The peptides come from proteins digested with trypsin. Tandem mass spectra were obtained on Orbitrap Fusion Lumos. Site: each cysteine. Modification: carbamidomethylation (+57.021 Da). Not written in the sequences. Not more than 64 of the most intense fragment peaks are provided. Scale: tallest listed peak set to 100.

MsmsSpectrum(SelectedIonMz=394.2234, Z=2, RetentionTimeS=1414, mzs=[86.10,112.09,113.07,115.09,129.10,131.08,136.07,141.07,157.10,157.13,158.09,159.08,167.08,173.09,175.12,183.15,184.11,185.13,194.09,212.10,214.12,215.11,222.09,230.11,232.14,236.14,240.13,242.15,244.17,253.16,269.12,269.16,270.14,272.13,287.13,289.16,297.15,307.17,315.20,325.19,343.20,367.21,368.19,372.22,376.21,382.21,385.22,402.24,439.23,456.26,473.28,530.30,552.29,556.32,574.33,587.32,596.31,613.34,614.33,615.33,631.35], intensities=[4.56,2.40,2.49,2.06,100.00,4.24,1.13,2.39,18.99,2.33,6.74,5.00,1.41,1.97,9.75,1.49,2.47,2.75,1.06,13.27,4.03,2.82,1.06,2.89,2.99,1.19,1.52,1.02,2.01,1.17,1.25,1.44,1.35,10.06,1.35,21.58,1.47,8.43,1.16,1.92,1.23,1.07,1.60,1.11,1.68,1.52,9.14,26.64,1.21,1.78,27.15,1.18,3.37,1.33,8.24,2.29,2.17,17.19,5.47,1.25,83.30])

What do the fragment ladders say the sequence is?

The neutral mass calculated from the precursor m/z 394.2234 and charge 2+ is 786.432 Da.

The y ladder begins at 19.018 (water plus a proton) and is read from the C-terminus:
y1 175.12: +156.10 = R
y2 232.14: +57.02 = G
y3 289.16: +57.02 = G
y4 402.24: +113.08 = L/I
y5 473.28: +71.04 = A
y6 574.33: +101.05 = T
y7 631.35: +57.02 = G
Beyond the last y ion, up to the whole peptide (MH+): 156.09 = a mass that would fit R, or G + V

b ladder, read from the N-terminal end, beginning with a proton (1.007):
b(n) 157.10: +156.09 = a mass that would fit R, or G + V
b(n) 214.12: +57.02 = G

These singly charged ions give only part of the sequence: (156.09 Da)GTALGGR. L stands for leucine or isoleucine, which have the same mass.

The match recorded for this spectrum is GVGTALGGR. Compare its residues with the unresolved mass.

156.09 = GV (calculated 156.090)
The peptide's calculated mass is 786.435 Da.

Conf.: almost certain
Assignments: 86.10 is immonium L/I, 112.09 is immonium R-NH3, 129.10 is a(2), 131.08 is internal GT-CO, 141.07 is internal GT-H2O, 157.10 is b(2), 157.13 is internal AL-CO, 158.09 is y(1)-NH3, 159.08 is internal GT, 173.09 is internal TA, 175.12 is y(1), 185.13 is internal AL, 212.10 is internal GTA-H2O, 214.12 is b(3), 215.11 is y(2)-NH3, 230.11 is internal GTA, 232.14 is y(2), 242.15 is internal ALG, 272.13 is y(3)-NH3, 289.16 is y(3), 297.15 is b(4)-H2O, 307.17 is y(7)-H2O++, 343.20 is internal GTAL, 368.19 is b(5)-H2O, 385.22 is parent-H2O++, 402.24 is y(4), 456.26 is y(5)-NH3, 473.28 is y(5), 574.33 is y(6), 631.35 is y(7)